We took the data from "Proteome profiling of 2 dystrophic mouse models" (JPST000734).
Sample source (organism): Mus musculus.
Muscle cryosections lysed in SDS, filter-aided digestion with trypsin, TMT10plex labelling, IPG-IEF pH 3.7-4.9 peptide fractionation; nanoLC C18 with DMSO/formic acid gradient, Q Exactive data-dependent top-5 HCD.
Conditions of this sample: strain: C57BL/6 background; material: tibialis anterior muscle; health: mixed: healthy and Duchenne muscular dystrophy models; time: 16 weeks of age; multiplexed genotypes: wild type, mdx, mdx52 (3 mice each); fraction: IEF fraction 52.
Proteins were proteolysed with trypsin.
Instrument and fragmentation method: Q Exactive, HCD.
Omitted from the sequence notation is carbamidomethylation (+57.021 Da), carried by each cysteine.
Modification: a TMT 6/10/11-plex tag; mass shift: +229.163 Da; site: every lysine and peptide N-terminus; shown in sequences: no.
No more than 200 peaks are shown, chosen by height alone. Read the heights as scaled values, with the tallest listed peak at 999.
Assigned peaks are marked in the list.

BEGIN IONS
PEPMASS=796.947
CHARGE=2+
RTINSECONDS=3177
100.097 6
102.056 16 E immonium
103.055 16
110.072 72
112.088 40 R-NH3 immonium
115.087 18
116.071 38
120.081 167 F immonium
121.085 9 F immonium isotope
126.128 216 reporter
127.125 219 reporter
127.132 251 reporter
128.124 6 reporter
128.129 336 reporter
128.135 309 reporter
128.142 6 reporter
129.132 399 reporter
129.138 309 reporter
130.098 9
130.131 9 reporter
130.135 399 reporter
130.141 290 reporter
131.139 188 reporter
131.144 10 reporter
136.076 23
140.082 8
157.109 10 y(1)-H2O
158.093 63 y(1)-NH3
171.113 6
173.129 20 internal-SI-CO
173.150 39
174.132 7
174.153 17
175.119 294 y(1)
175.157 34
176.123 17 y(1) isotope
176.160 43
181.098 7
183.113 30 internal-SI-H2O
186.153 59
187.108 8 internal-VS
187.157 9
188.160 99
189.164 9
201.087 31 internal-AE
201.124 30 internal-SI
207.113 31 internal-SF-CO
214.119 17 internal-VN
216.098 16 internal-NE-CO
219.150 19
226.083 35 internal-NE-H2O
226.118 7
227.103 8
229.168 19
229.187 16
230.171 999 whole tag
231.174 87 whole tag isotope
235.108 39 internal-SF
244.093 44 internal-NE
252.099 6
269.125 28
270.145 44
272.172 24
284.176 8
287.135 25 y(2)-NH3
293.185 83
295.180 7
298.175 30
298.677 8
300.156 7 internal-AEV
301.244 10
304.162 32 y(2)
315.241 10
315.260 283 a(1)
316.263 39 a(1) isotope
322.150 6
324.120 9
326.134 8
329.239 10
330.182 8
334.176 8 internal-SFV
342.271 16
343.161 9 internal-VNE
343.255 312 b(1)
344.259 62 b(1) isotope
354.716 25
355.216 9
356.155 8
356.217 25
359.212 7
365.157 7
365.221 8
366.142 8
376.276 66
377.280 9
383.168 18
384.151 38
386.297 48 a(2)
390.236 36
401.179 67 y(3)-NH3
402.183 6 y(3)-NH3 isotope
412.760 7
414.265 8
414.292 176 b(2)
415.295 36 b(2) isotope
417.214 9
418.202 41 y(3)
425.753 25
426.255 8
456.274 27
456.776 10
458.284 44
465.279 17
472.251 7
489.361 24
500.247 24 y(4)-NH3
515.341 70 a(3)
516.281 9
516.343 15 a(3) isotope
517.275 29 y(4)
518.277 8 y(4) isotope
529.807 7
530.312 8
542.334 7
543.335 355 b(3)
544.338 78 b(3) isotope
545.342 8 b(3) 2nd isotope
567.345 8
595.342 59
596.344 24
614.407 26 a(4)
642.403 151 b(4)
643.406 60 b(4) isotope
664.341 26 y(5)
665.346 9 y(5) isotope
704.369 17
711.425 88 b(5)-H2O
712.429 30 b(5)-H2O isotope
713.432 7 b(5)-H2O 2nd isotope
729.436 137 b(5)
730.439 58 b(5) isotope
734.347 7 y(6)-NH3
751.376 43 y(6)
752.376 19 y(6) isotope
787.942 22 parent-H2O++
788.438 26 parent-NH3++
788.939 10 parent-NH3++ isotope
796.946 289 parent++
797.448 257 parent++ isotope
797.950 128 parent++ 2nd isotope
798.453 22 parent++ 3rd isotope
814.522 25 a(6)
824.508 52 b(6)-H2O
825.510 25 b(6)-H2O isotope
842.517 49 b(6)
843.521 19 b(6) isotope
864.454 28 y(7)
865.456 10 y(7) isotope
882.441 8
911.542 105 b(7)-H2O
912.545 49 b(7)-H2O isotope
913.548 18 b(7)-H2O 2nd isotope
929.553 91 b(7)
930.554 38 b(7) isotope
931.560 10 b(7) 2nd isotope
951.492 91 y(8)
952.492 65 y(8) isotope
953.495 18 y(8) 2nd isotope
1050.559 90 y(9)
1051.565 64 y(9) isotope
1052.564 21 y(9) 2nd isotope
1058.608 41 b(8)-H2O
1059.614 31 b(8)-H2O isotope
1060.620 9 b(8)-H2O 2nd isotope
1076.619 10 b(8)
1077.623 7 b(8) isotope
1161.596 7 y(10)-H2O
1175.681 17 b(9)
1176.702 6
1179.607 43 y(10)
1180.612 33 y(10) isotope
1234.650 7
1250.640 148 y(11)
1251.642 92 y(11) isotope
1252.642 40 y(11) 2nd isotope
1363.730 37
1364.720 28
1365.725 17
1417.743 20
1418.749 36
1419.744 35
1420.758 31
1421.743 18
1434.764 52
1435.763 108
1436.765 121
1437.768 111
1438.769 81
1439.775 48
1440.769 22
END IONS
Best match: LAEVSISFVNER [secure]
PTMs: only the fixed ones | Calculated mass: 1591.8773 Da | Explained intensity: 81% | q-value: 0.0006 | Neutral mass: 1591.879 Da | Order not fixed by the main ion series: none